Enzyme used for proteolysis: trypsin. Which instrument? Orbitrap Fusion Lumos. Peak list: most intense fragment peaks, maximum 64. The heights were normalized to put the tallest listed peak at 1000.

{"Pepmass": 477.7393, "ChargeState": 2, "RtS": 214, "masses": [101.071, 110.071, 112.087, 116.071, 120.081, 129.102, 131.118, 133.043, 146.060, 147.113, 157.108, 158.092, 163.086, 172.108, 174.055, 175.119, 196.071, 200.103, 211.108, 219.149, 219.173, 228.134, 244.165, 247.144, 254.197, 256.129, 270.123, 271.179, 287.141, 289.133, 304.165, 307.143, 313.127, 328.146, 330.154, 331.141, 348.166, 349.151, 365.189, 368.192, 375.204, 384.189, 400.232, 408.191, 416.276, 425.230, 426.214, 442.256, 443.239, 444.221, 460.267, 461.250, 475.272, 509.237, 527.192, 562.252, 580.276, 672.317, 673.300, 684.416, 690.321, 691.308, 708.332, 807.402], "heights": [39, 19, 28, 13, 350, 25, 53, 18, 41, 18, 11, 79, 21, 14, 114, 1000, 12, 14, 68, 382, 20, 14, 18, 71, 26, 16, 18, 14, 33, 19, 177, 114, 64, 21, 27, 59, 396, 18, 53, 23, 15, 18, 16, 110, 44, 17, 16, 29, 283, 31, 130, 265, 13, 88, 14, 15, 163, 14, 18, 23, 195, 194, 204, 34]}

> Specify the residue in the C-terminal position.
K = lysine.

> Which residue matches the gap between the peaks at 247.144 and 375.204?
The gap is 128.060, which matches glutamine (Q), residue mass 128.059.

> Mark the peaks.
147.11 is y1 +K, 307.14 is y2 +C(+57.02), 408.19 is y3 +T, 509.24 is y4 +T, 580.28 is y5 +A, 708.33 is y6 +Q, 807.40 is y7 +V, 247.14 is b2 +FV, 375.20 is b3 +Q, 129.10 is y1-H2O, 289.13 is y2-H2O, 690.32 is y6-H2O, 691.31 is y6-NH3, 219.15 is a2, 101.07 is immonium Q, 120.08 is immonium F, 133.04 is immonium C(cam)

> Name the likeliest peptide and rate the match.
  FVQATTC(+57.02)K (0.99)

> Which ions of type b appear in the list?
b2 and b3.